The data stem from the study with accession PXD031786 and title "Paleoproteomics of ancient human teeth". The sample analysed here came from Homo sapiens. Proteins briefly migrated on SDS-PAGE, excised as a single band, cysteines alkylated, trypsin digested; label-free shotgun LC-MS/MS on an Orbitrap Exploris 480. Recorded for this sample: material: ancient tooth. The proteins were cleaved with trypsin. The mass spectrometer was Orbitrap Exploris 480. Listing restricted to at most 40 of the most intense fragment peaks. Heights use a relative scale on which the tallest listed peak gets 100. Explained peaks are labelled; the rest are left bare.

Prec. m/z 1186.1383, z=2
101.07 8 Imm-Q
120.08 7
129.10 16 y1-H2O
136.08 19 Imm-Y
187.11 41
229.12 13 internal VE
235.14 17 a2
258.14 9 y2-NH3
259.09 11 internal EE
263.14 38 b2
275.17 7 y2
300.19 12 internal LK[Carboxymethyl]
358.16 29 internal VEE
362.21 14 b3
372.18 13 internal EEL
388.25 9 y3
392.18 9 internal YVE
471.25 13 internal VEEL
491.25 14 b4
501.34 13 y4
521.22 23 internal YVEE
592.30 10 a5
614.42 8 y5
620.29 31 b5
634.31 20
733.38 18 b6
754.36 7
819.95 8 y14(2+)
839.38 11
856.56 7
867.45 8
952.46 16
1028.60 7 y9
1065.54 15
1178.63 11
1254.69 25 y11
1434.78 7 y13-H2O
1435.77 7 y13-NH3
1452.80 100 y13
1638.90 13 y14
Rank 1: VYVEELK[Carboxymethyl]PTPEGDLEILLQK
Match confidence: 75%
Other possibilities: something unlisted (prob. 25%)
Neutral mass: 2370.262 Da